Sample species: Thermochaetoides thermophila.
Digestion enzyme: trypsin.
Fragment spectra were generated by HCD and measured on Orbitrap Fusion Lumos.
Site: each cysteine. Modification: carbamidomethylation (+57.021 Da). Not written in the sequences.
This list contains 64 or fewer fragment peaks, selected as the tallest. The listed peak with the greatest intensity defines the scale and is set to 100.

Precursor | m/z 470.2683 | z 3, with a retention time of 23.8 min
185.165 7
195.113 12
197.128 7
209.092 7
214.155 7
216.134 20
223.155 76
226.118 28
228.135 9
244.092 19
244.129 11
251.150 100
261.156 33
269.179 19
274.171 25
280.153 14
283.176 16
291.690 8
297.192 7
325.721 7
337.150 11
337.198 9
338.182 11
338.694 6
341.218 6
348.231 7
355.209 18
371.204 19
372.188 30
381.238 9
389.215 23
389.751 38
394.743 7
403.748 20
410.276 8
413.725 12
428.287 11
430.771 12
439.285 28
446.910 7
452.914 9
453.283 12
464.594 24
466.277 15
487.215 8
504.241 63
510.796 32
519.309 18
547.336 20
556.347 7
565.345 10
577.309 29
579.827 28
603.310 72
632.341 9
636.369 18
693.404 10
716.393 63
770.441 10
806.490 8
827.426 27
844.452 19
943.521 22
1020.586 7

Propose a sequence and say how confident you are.
- HLSKVQLVDQNK: 99%

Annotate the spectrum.
195.113 -> y3++ | 216.134 -> internal SK | 223.155 -> a2 | 228.135 -> internal VQ | 244.092 -> internal DQ | 244.129 -> y2-NH3 | 251.150 -> b2 | 261.156 -> y2 | 274.171 -> b5-H2O++ | 283.176 -> b5++ | 338.182 -> b3 | 338.694 -> b6-NH3++ | 341.218 -> internal VQL | 371.204 -> y3-H2O | 372.188 -> y3-NH3 | 389.215 -> y3 | 394.743 -> b7-H2O++ | 403.748 -> b7++ | 413.725 -> y7-H2O++ | 428.287 -> internal LSKV | 453.283 -> b8++ | 464.594 -> parent-NH3+++ | 466.277 -> b4 | 487.215 -> y4-NH3 | 504.241 -> y4 | 510.796 -> b9++ | 547.336 -> b5-H2O | 565.345 -> b5 | 579.827 -> y10++ | 603.310 -> y5 | 636.369 -> y11++ | 693.404 -> b6 | 716.393 -> y6 | 806.490 -> b7 | 827.426 -> y7-NH3 | 844.452 -> y7 | 943.521 -> y8 | 1020.586 -> b9

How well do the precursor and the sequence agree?
Compared with the calculated m/z (470.2684), the error amounts to -0.2 ppm.

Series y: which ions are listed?
y2, y3, y4, y5, y6, y7, y8, y10 and y11.

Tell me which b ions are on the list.
b2, b3, b4, b5, b6, b7, b8 and b9.

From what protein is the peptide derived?
NADH-ubiquinone oxidoreductase 78 kDa subunit, mitochondrial (CTHT_0005960, G0RYA1, Chaetomium thermophilum), residues 676 to 687.